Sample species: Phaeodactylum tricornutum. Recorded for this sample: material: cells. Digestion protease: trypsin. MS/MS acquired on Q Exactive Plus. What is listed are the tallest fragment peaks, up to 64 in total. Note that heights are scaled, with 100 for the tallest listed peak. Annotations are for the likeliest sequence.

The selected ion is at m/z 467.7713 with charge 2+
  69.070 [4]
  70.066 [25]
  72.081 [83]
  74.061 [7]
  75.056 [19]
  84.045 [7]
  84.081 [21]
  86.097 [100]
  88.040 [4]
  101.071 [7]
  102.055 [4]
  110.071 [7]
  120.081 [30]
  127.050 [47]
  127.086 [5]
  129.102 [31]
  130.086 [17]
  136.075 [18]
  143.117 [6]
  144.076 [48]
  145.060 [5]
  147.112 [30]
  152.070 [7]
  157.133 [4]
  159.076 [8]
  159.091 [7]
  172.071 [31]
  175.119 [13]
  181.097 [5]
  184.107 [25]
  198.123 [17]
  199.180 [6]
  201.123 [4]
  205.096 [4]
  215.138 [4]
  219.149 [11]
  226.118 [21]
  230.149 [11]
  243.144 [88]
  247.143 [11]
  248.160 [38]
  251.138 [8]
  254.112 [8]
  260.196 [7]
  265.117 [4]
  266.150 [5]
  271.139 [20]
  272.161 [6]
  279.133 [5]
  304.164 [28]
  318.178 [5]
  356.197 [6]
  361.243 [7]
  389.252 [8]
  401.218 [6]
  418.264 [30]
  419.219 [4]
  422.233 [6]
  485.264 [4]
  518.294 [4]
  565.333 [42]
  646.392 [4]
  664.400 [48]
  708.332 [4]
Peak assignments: 147.112 y1 +K; 248.160 y2 +T; 361.243 y3 +L; 418.264 y4 +G; 565.333 y5 +F; 664.400 y6 +V; 172.071 b1 +(cam)-N; 271.139 b2 +V; 129.102 y1-H2O; 130.086 y1-NH3; 230.149 y2-H2O; 201.123 y4-NH3^2; 646.392 y6-H2O; 254.112 b2-NH3; 144.076 a1; 243.144 a2; 205.096 int(FG); 215.138 int(LT); 219.149 int(VF-CO); 247.143 int(VF); 272.161 int(GLT); 304.164 int(VFG); 318.178 int(FGL); 72.081 imm(V); 74.061 imm(T); 84.081 imm(K-NH3); 86.097 imm(L/I); 120.081 imm(F)
Putative peptide: (cam)-NVVFGLTK
How sure: 0.85
Modifications: carbamidomethylation on the N-terminus | Elemental formula: C43H71N11O12 | Monoisotopic mass: 933.5284 Da | Bond coverage: 7 of 7 | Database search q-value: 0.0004 | From protein: 40S ribosomal protein S18 (PHATRDRAFT_30486, B7GB86) | Residues whose order the peaks leave open: none